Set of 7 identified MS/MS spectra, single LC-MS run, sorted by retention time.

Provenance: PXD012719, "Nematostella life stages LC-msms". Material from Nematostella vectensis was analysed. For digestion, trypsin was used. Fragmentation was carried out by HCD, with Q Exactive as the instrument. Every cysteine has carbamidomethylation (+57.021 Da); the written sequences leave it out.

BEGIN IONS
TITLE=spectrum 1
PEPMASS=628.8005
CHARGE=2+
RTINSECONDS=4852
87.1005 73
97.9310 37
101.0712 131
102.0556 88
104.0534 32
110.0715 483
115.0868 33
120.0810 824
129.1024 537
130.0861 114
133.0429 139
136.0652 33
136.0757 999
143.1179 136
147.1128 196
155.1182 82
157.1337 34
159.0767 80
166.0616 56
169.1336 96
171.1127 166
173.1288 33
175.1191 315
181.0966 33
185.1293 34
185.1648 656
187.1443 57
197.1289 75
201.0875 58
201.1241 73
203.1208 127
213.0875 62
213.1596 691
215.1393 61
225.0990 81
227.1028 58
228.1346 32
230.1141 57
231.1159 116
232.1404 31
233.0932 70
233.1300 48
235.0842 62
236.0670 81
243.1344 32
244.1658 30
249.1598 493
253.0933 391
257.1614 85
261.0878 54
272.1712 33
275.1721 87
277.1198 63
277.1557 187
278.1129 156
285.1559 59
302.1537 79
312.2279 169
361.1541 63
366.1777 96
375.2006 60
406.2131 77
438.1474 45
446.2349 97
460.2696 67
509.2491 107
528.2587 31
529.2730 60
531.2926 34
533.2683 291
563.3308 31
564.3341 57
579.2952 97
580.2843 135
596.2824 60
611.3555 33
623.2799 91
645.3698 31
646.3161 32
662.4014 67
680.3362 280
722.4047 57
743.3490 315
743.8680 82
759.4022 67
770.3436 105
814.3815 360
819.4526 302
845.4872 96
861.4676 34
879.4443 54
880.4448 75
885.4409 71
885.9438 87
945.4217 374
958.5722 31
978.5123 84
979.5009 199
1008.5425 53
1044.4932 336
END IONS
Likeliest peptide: YNCPYVWVR
Match confidence: good, 95%
Bonds covered: 5 of 8 | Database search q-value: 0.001 | Protein's organism: Nematostella vectensis | Residues the ladder does not order: Y1-N2, Y5-V6, W7-V8
Fragment ions:
immonium C(cam): 133.0429
immonium Y: 136.0757
y1: 175.1191
y2-NH3: 257.1614
b2-NH3: 261.0878
b2: 278.1129
b3: 438.1474
y3: 460.2696
y5: 722.4047
y6: 819.4526
y7: 979.5009

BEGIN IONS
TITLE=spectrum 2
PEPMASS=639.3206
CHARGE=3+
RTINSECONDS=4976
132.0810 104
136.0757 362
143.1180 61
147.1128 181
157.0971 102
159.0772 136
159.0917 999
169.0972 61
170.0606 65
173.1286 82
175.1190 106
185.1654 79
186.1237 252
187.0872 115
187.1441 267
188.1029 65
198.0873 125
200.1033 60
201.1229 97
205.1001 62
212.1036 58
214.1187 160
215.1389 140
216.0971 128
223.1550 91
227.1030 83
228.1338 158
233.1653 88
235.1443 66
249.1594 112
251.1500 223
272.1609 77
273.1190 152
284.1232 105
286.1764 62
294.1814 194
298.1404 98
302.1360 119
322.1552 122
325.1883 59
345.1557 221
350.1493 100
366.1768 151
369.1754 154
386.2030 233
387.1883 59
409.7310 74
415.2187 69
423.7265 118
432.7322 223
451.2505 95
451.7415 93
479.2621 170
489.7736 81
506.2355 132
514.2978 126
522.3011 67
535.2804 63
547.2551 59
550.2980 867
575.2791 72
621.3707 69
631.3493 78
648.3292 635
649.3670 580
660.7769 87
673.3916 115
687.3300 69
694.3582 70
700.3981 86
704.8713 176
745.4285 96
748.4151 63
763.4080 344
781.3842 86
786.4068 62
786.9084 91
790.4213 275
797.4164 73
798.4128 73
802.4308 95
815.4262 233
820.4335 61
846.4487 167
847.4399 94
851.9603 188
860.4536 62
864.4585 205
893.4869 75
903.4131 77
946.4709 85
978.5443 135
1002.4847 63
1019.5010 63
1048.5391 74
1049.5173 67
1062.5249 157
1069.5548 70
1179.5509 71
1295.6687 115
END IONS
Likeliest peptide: TGWYLPEAAHPYHVFK
Match confidence: firm, 99%
Bonds covered: 8 of 15 | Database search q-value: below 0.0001 | Residues the ladder does not order: T1-G2, P6-E7, A8-H10, P11-V14
Fragment ions:
immonium Y: 136.0757
y1: 147.1128
b2: 159.0772
immonium W: 159.0917
y2: 294.1814
PEA internal: 298.1404
b3: 345.1557
PEAA internal: 369.1754
PEAAH internal: 506.2355
y9(2+): 535.2804
y11(2+): 648.3292
y12(2+): 704.8713
y13(2+): 786.4068
y13(2+)+i: 786.9084
y6: 790.4213
y9: 1069.5548
y11: 1295.6687

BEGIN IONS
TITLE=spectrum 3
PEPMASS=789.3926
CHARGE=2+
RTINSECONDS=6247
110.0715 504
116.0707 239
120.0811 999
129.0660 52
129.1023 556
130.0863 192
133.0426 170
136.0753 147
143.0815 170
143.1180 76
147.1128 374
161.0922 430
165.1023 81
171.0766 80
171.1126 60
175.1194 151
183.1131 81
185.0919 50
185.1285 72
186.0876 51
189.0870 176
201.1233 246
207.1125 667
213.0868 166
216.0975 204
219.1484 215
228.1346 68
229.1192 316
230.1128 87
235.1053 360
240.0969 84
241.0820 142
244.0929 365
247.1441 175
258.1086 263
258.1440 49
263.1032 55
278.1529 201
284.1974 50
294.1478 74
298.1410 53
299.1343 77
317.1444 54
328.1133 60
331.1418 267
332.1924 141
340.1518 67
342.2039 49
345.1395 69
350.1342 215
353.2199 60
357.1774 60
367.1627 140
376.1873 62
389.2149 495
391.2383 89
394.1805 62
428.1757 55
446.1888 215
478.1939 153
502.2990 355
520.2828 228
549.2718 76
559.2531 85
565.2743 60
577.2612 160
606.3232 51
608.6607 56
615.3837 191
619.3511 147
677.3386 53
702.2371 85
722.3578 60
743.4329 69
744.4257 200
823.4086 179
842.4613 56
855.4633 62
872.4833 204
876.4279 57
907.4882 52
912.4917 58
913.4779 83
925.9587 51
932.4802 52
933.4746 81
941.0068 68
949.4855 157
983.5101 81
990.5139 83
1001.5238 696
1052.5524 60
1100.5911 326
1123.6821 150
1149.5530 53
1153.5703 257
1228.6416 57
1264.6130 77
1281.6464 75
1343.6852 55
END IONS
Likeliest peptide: SFDQVEQEILGGQK
Match confidence: firm, 99%
Bonds covered: 11 of 13 | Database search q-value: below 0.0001 | Protein's organism: Nematostella vectensis | Residues the ladder does not order: S1-F2, G12-Q13
Fragment ions:
immonium F: 120.0811
y1-H2O: 129.1023
y1-NH3: 130.0863
y1: 147.1128
a2: 207.1125
LGG internal: 228.1346
b2: 235.1053
y2-NH3: 258.1440
ILG internal: 284.1974
y3: 332.1924
b3: 350.1342
QVE internal: 357.1774
y4: 389.2149
b4: 478.1939
y5: 502.2990
b5-H2O: 559.2531
b5: 577.2612
y11-NH3(2+): 606.3232
y6: 615.3837
y7: 744.4257
y8-NH3: 855.4633
y8: 872.4833
y9-H2O: 983.5101
y9: 1001.5238
y10: 1100.5911
y11: 1228.6416
y12: 1343.6852

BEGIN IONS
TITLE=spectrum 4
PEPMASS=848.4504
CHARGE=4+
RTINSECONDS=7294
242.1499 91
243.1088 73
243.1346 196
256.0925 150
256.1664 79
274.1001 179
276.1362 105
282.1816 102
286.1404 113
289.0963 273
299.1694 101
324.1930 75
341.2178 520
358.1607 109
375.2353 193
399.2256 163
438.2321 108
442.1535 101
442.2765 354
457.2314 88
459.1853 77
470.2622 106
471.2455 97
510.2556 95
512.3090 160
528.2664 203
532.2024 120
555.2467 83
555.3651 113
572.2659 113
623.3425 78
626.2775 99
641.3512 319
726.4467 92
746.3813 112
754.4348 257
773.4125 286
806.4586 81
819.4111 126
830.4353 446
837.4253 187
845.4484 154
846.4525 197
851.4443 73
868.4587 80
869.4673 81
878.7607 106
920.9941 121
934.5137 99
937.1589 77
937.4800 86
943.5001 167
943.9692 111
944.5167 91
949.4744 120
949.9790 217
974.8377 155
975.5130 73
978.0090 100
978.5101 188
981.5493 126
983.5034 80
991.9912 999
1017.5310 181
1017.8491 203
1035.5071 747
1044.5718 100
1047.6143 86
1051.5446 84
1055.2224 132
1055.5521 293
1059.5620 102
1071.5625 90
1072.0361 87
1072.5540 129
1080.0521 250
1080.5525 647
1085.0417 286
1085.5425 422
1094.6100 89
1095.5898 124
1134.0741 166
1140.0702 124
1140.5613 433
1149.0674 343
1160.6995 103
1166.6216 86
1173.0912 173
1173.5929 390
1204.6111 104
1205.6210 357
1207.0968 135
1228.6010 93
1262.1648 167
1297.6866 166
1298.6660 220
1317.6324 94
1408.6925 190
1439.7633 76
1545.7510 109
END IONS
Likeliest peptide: NLIELDVALIQVSPPDKHGFCTLGPSVDVTR
Match confidence: firm, 99%
Bonds covered: 18 of 30 | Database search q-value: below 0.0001 | Protein's organism: Nematostella vectensis | Residues the ladder does not order: N1-L2, L5-V7, P14-D16, G19-F20, T22-L23, P25-D28, V29-R31
Fragment ions:
DVA internal: 286.1404
b3-NH3: 324.1930
b3: 341.2178
ELD internal: 358.1607
y3: 375.2353
LDVA internal: 399.2256
PPDK internal: 438.2321
ELDV internal: 457.2314
b4: 470.2622
IELD internal: 471.2455
y7: 773.4125
y8: 830.4353
y15(2+): 837.4253
b8-NH3: 851.4443
b9: 981.5493
y18(2+): 991.9912
y28(3+): 1017.5310
y19(2+): 1035.5071
y10: 1044.5718
y29(3+): 1055.2224
y29(3+)+i: 1055.5521
y20(2+): 1085.0417
y20(2+)+i: 1085.5425
y21-H2O(2+): 1140.0702
y21-NH3(2+): 1140.5613
y21(2+): 1149.0674
y11: 1204.6111
y22(2+): 1205.6210
y23(2+): 1262.1648
y24(2+): 1297.6866
y13: 1408.6925
y14: 1545.7510

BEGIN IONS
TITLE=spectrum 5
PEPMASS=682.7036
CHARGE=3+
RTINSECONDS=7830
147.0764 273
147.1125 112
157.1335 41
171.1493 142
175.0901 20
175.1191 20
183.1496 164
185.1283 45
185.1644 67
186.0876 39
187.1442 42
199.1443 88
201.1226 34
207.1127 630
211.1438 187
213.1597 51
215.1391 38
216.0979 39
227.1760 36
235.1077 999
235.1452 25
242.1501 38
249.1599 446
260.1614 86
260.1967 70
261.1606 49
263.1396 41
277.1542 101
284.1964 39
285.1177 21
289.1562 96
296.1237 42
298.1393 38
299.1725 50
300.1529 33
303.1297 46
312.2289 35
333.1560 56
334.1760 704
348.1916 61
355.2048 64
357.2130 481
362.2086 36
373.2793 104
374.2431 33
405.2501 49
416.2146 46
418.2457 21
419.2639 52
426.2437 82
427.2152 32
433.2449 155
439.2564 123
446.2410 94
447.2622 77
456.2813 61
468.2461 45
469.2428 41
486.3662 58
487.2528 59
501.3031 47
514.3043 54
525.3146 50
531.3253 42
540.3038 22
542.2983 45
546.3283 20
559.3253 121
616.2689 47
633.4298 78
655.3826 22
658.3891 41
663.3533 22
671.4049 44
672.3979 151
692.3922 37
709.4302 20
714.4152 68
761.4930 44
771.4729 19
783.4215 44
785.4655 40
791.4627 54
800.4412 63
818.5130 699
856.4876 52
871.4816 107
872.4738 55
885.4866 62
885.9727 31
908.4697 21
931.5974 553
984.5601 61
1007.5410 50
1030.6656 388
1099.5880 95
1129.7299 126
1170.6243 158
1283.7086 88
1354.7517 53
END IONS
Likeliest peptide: YLSSQLALADLAQFVAHAK
Match confidence: firm, 99%
Bonds covered: 12 of 18 | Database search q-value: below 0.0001 | Protein's organism: Nematostella vectensis | Residues the ladder does not order: Y1-L2, S3-L6, Q13-F14, H17-A18
Fragment ions:
y1: 147.1125
y2-NH3: 201.1226
a2: 249.1599
b2: 277.1542
y3: 355.2048
y4: 426.2437
y5: 525.3146
y7-NH3: 783.4215
y7: 800.4412
y8: 871.4816
y17(2+): 885.4866
y9: 984.5601
y10: 1099.5880
y11: 1170.6243
y12: 1283.7086
y13: 1354.7517

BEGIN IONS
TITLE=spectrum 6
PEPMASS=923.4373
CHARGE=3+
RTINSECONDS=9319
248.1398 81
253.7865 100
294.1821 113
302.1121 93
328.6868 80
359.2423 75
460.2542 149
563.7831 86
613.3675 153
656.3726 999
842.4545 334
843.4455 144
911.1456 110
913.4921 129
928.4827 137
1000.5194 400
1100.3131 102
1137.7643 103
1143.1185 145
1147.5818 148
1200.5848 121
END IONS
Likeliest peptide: QFPSLVNCCTIDWFSAWPAEALR
Match confidence: good, 90%
Bonds covered: 6 of 22 | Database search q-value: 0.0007 | Protein's organism: Nematostella vectensis | Residues the ladder does not order: Q1-W13, P18-E20, A21-R23
Fragment ions:
a2: 248.1398
DW internal: 302.1121
y6(2+): 328.6868
y3: 359.2423
y6: 656.3726
y7: 842.4545
y8: 913.4921
y9: 1000.5194
y10: 1147.5818

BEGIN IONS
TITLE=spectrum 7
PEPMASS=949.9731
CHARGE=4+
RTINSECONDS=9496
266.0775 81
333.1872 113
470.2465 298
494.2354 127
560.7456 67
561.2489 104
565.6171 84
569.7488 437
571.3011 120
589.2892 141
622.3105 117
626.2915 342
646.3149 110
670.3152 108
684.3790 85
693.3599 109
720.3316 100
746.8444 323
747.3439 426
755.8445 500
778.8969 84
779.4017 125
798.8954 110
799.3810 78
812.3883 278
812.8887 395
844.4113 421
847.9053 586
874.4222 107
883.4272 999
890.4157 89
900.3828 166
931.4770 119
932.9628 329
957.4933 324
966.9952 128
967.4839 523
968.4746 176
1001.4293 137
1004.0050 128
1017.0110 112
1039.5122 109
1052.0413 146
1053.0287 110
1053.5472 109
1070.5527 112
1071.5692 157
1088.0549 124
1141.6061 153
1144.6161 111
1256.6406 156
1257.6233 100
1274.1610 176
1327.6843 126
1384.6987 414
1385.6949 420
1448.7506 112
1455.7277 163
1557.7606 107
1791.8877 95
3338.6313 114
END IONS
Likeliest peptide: HNLEGYADTHISTAIAAVAASFTAGADAIICLTHTGR
Match confidence: firm, 99%
Bonds covered: 25 of 36 | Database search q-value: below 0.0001 | Protein's organism: Nematostella vectensis | Residues the ladder does not order: H1-E4, G5-D8, S12-T13, S21-F22, A28-I29, T35-R37
Fragment ions:
y3: 333.1872
y4: 470.2465
b4: 494.2354
b10-H2O(2+): 560.7456
b16(3+): 565.6171
b10(2+): 569.7488
y5: 571.3011
b17(3+): 589.2892
b18(3+): 622.3105
b11(2+): 626.2915
y6: 684.3790
b13(2+): 720.3316
b14-H2O(2+): 746.8444
b14-NH3(2+): 747.3439
b14(2+): 755.8445
y15(2+): 778.8969
y15(2+)+i: 779.4017
b15(2+): 812.3883
b15(2+)+i: 812.8887
y7: 844.4113
b16(2+): 847.9053
b17-H2O(2+): 874.4222
b17(2+): 883.4272
b8: 900.3828
y18(2+): 931.4770
b18(2+): 932.9628
y8: 957.4933
y19(2+): 966.9952
b19(2+): 968.4746
b9: 1001.4293
b20(2+): 1004.0050
y21(2+): 1052.0413
y9-NH3: 1053.5472
y10: 1141.6061
y11: 1256.6406
y12: 1327.6843
y13: 1384.6987
y13+i: 1385.6949
y14: 1455.7277